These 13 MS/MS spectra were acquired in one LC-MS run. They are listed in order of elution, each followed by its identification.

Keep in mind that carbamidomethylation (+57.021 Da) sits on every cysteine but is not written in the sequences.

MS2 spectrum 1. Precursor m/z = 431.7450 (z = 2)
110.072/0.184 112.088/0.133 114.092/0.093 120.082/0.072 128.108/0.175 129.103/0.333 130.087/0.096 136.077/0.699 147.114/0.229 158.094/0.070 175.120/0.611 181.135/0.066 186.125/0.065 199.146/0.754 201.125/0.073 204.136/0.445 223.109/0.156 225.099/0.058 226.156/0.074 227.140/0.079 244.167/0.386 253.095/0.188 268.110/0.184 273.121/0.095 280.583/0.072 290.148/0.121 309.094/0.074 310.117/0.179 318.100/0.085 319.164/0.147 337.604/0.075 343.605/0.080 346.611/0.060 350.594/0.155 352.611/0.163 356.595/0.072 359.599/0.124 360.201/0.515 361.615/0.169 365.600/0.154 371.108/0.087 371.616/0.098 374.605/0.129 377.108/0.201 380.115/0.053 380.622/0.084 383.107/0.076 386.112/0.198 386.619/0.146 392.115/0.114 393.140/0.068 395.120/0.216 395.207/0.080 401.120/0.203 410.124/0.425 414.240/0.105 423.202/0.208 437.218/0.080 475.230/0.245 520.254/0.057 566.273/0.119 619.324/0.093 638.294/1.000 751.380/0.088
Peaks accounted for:
110.072 immonium H
129.103 y1-H2O
130.087 y1-NH3
147.114 y1
225.099 a2
226.156 y2-H2O
227.140 y2-NH3
244.167 y2
253.095 b2
310.117 b3
395.207 a4
423.202 b4
520.254 b5
619.324 b6
Peptide candidates:
1) DHGIPVPK (prob. 0.90)

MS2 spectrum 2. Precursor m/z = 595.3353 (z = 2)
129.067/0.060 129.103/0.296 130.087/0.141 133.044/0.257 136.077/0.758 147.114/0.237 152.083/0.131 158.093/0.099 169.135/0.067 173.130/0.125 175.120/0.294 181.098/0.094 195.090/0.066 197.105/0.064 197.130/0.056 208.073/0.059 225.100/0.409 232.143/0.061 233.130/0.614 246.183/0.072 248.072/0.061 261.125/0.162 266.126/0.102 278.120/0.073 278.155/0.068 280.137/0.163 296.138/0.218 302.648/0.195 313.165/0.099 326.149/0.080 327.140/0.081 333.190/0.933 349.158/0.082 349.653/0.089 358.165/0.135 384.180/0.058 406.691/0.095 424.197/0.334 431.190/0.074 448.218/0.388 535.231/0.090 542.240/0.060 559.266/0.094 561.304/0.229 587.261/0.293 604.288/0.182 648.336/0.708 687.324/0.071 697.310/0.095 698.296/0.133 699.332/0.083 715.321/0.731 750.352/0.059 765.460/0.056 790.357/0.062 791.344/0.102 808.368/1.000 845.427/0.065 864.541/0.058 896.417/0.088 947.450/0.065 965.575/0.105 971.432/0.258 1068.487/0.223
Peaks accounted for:
129.103 y1-H2O
130.087 y1-NH3
136.077 immonium Y
147.114 y1
197.105 a2
225.100 b2
246.183 y2
326.149 b3
765.460 y7
845.427 b8
965.575 y9
Peptide candidates:
1) SHTVYTGVVVK (prob. 0.95)

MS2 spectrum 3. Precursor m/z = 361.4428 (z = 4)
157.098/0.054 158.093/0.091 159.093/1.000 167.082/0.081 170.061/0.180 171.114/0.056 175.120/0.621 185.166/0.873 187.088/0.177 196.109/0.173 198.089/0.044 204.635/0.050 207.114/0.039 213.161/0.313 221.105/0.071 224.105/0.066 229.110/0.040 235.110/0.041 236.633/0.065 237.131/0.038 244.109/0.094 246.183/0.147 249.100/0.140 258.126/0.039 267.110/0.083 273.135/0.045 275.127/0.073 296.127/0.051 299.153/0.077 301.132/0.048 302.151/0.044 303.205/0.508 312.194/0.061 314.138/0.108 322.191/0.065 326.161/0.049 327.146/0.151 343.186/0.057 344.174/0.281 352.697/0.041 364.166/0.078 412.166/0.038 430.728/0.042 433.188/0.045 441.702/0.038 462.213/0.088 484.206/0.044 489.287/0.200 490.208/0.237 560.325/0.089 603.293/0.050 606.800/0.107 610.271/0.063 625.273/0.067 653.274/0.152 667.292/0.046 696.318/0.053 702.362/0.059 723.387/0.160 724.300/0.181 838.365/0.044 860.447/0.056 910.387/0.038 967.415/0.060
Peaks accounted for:
157.098 internal GV
159.093 immonium W
171.114 internal IG
185.166 a2
207.114 internal YA-CO
213.161 b2
235.110 internal YA
236.633 y4-NH3²⁺
244.109 internal WG
246.183 y2
249.100 internal EH-H2O
258.126 internal AW
267.110 internal EH
273.135 internal HY-CO
296.127 internal SPE-H2O
301.132 internal HY
303.205 y3
314.138 internal SPE
364.166 internal PEH
430.728 y7²⁺
489.287 y4
560.325 y5
606.800 y11-H2O²⁺
702.362 b7-H2O
723.387 y6
860.447 y7
Peptide candidates:
1) VIGSPEHYAWGVK (prob. 0.99)

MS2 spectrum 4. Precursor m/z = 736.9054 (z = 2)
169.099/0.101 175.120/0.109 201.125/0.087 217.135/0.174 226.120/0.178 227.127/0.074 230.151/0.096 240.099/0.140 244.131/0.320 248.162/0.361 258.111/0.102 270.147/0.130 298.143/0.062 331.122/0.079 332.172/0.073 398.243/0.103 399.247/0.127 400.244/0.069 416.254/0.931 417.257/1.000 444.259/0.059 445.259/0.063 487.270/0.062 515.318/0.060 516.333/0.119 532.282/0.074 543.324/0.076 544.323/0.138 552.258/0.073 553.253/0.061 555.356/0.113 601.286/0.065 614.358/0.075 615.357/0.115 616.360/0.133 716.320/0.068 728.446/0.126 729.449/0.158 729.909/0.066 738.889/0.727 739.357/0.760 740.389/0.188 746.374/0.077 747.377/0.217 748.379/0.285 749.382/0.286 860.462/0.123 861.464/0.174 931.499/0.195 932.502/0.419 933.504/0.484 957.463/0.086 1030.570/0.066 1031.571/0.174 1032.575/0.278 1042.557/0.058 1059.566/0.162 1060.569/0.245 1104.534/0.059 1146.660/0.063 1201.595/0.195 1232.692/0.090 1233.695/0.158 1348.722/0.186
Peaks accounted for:
226.120 b2-H2O
230.151 y2-H2O
244.131 b2
248.162 y2
398.243 y4-H2O
416.254 y4
614.358 b6
746.374 y7
Peptide candidates:
1) KDSLVAISQDPATK (prob. 0.90)

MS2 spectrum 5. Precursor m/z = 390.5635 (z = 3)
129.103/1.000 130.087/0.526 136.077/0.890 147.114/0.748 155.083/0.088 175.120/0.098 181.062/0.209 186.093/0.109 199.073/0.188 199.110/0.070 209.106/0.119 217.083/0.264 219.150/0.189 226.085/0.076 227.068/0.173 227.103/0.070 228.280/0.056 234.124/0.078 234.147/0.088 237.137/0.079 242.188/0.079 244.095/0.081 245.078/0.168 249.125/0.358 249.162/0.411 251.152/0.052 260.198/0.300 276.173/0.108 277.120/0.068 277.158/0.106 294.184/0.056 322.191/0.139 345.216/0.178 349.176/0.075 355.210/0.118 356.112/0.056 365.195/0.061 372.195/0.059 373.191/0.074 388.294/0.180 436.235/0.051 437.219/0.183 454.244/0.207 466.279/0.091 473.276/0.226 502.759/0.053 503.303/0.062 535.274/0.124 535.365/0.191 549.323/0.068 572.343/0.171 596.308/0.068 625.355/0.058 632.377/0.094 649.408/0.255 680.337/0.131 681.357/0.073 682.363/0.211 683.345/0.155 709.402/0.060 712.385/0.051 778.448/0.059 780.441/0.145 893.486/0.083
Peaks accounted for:
129.103 y1-H2O
130.087 y1-NH3
136.077 immonium Y
147.114 y1
237.137 y5²⁺
249.162 a2
277.158 b2
322.191 internal LAH
345.216 y3
355.210 y7²⁺
365.195 internal AHVG
473.276 y5
572.343 y6
709.402 y7
780.441 y8
Peptide candidates:
1) LYLAHVGAPTK (prob. 0.99)

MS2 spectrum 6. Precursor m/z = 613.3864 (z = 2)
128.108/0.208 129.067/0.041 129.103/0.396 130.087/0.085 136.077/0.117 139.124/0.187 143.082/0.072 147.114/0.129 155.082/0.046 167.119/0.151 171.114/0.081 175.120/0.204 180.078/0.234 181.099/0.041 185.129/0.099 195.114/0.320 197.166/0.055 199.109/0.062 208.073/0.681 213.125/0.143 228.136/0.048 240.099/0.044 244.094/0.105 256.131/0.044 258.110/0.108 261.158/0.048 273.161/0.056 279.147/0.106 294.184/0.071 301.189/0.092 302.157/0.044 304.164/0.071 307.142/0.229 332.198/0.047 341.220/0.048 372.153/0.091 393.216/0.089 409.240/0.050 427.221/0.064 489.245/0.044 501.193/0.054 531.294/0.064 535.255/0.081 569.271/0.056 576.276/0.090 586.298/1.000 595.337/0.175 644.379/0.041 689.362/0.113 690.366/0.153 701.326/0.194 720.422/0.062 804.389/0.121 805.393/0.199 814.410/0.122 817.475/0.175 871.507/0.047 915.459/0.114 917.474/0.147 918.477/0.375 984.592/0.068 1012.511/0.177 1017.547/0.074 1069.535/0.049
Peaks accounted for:
129.103 y1-H2O
130.087 y1-NH3
147.114 y1
261.158 y2
332.198 y3
531.294 y5
644.379 y6
871.507 y8
984.592 y9
Peptide candidates:
1) KLLNLIAQANK (prob. 0.90)

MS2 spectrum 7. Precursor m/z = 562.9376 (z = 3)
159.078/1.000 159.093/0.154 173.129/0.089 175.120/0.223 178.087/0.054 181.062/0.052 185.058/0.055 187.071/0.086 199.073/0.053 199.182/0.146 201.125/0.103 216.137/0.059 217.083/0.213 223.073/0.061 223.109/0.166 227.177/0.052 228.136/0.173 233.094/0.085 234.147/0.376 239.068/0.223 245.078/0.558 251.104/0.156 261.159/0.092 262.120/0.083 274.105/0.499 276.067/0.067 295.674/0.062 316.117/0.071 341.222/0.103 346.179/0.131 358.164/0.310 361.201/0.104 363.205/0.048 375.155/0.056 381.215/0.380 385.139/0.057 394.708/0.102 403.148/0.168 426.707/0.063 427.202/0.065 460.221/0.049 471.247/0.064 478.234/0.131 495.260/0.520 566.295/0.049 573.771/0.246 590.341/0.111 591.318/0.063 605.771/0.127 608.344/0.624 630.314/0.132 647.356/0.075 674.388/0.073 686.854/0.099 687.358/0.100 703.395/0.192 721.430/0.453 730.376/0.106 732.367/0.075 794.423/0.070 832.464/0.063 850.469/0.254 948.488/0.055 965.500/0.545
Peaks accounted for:
159.093 immonium W
175.120 y1
223.109 a2
233.094 b2-H2O
251.104 b2
295.674 y5²⁺
346.179 b3-H2O
394.708 y7-CH4SO²⁺
426.707 y7²⁺
573.771 y10-CH4SO²⁺
590.341 y5
605.771 y10²⁺
687.358 y6-H2O
Peptide candidates:
1) YSLIGWDM[+15.9949]DTTGRR (prob. 0.90)
Looks chimeric with: SADELLNFSK (2+, m/z 562.29): b2 159.078, y2 234.147, b3 274.105, y3 381.215, b4 403.148, y4 495.260, y5 608.344, y6 721.430, y7 850.469, y8 965.500

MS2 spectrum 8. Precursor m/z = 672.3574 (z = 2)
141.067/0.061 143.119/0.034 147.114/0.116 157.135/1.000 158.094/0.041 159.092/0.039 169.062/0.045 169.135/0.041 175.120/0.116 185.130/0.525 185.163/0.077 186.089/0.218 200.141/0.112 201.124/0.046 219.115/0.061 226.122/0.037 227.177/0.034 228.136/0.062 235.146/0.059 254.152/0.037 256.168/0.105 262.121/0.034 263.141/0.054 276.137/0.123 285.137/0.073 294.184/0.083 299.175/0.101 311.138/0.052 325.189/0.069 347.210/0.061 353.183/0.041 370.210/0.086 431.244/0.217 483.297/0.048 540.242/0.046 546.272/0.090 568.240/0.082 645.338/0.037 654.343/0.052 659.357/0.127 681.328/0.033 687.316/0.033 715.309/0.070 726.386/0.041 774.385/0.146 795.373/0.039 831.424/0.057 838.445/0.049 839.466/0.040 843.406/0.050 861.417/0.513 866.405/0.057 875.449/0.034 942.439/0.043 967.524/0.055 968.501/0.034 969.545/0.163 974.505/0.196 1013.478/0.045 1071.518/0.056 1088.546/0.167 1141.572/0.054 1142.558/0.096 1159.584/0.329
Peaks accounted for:
147.114 y1
157.135 a2
158.094 internal AN-CO
185.130 b2
186.089 internal AN
200.141 internal NL-CO
201.124 internal LS
228.136 internal NL
256.168 b3
285.137 internal HF
294.184 y2
299.175 internal IAN
353.183 b4-NH3
370.210 b4
431.244 y3
483.297 b5
546.272 y4
659.357 y5
774.385 y6
843.406 y7-H2O
861.417 y7
974.505 y8
1071.518 y9-NH3
1088.546 y9
1141.572 y10-H2O
1142.558 y10-NH3
1159.584 y10
Peptide candidates:
1) AIANLSDLDHFK (prob. 0.99)

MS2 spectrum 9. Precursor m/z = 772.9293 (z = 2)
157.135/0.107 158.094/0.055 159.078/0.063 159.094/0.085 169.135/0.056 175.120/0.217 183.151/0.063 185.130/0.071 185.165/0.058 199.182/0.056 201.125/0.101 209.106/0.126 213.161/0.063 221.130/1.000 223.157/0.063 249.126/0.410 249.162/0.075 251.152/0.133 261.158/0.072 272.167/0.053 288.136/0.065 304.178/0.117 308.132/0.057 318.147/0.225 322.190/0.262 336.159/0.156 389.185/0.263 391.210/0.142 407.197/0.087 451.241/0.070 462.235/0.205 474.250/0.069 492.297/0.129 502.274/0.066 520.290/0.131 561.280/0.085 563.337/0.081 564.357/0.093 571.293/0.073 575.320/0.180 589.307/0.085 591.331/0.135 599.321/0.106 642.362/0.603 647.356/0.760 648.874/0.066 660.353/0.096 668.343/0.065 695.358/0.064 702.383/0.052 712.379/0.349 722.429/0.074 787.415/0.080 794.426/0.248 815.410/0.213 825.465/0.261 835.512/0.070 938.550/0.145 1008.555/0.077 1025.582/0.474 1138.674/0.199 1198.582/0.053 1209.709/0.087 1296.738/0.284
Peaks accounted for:
157.135 internal AL-CO
159.078 internal SA
185.130 internal AL
201.125 internal LS
221.130 a2
223.157 internal IH-CO
249.126 b2
251.152 internal IH
261.158 y2
318.147 b3-H2O
336.159 b3
389.185 b4-H2O
407.197 b4
462.235 y4
502.274 b5-H2O
575.320 y5
589.307 b6-H2O
648.874 y12²⁺
695.358 y6-NH3
702.383 b7-H2O
712.379 y6
825.465 y7
938.550 y8
1008.555 y9-NH3
1025.582 y9
1138.674 y10
1209.709 y11
1296.738 y12
Peptide candidates:
1) TFSALSIIHLSNNK (prob. 0.99)

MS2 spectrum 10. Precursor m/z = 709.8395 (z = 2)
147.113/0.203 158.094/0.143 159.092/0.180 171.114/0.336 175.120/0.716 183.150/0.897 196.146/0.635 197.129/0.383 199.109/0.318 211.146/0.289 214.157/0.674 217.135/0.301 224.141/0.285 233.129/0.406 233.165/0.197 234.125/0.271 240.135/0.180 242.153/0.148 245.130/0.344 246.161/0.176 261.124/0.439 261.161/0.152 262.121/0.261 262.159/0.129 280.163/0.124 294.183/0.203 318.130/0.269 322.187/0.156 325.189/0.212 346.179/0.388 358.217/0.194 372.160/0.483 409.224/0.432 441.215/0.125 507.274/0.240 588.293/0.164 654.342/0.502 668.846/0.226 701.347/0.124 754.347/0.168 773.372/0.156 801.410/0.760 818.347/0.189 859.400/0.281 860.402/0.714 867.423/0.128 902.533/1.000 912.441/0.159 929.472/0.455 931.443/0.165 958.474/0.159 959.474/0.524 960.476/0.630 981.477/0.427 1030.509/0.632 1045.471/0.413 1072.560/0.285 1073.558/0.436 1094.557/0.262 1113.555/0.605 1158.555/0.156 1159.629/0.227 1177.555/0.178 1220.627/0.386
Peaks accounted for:
147.113 y1
233.129 a2
261.124 b2
294.183 y2
441.215 y3
588.293 y4
754.347 y6-CH4SO
818.347 y6
867.423 y7-CH4SO
981.477 y8-CH4SO
1045.471 y8
1094.557 y9-CH4SO
1158.555 y9
Peptide candidates:
1) YPINLDDFM[+15.9949]FK (prob. 0.90)
Looks chimeric with: QIM[+15.9949]TQFFNFAR (2+, m/z 709.85): y1 175.120, b2 242.153, y5 654.342, y6 801.410, y7 929.472, y8 1030.509, y9 1177.555

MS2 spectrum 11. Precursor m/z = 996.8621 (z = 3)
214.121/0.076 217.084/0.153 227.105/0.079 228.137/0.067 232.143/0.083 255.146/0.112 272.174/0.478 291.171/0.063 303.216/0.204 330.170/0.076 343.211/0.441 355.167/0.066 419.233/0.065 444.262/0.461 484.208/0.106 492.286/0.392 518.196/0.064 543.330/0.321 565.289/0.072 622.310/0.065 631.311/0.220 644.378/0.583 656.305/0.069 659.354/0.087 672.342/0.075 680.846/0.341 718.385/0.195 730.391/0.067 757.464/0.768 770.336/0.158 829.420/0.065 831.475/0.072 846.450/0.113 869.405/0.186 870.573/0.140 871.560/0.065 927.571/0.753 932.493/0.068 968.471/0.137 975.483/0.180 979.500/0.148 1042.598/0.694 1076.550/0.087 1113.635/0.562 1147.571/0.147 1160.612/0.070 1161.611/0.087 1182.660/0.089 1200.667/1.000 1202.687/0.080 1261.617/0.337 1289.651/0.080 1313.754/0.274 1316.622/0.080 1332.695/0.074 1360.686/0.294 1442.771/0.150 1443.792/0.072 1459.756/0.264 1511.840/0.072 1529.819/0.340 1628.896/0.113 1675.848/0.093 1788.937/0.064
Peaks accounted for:
214.121 y4-NH3²⁺
217.084 internal SE
227.105 internal PE
255.146 y2-NH3
272.174 y2
330.170 internal SEL
343.211 y3
355.167 internal PEGA
444.262 y4
484.208 internal PEGAE
492.286 b4
543.330 y5
565.289 b11-H2O²⁺
622.310 b12-H2O²⁺
631.311 b12²⁺
644.378 y6
680.846 b13²⁺
718.385 b6
757.464 y7
829.420 b8-NH3
846.450 b8
927.571 y9
975.483 b9
1042.598 y10
1113.635 y11
1147.571 b11
1182.660 y12-H2O
1200.667 y12
1261.617 b12
1313.754 y13
1332.695 a13
1360.686 b13
1459.756 b14
1529.819 y15
1628.896 y16
Peptide candidates:
1) KYSLPEGAETANVVSELSADGILTVTAPR (prob. 0.99)

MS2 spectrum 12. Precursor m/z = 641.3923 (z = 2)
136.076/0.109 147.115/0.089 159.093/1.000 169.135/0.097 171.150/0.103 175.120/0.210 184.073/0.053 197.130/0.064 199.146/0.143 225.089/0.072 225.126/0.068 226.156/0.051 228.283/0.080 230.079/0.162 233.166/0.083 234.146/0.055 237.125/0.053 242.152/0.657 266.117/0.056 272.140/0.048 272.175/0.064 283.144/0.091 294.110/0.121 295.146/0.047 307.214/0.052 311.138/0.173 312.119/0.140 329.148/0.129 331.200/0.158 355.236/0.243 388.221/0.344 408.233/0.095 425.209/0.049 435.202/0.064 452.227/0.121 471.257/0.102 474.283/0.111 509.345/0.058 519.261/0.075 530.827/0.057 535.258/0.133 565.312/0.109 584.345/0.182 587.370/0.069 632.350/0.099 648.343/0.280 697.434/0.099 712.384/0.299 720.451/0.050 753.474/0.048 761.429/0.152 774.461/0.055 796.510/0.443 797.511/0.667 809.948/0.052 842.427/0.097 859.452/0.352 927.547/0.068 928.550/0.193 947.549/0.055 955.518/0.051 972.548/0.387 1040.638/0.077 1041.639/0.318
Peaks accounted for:
175.120 y1
225.126 b2-NH3
242.152 b2
355.236 b3
796.510 y7
927.547 y8
1040.638 y9
Peptide candidates:
1) LQLMPILGQLR (prob. 0.90)
Looks chimeric with: KPVALLMHGLLGSADDWLLM[+15.9949]GPSK (4+, m/z 642.10): y1 147.115, b2 226.156, y2 234.146, y3 331.200, y4 388.221, b5 509.345, y5 535.258, y6 648.343, b7 753.474, y7 761.429

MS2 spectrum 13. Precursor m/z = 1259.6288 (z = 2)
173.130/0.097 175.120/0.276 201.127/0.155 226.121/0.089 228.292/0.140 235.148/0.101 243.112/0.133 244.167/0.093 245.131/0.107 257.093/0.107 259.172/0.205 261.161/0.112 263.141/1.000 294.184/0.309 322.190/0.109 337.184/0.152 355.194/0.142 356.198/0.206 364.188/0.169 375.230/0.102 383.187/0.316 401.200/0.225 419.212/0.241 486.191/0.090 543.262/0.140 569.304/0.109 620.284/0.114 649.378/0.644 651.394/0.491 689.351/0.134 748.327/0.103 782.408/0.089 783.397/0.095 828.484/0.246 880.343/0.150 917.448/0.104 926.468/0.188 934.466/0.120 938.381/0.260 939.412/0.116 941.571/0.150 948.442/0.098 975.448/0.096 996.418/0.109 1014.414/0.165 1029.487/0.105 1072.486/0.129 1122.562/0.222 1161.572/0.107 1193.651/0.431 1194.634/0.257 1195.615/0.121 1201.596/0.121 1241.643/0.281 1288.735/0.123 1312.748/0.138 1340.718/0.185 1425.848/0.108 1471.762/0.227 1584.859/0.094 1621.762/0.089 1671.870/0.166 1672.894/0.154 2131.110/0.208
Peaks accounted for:
235.148 a2
245.131 b2-H2O
263.141 b2
294.184 y2
543.262 internal PVASGM
651.394 y5
748.327 b6
1193.651 y11
1201.596 y21-NH3²⁺
1340.718 y12
1471.762 y13
1584.859 y14
1671.870 y15
Peptide candidates:
1) VYNQDQVSIMFPVASGMPFIFK (prob. 0.90)

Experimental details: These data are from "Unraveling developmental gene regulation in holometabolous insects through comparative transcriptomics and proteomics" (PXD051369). Taxon: Bombyx mori. Sample details: material: whole animal; time: egg, freshly laid (white); stage: egg. Cleavage enzyme: trypsin. The instrument was Orbitrap Exploris 480, and the fragmentation method was HCD.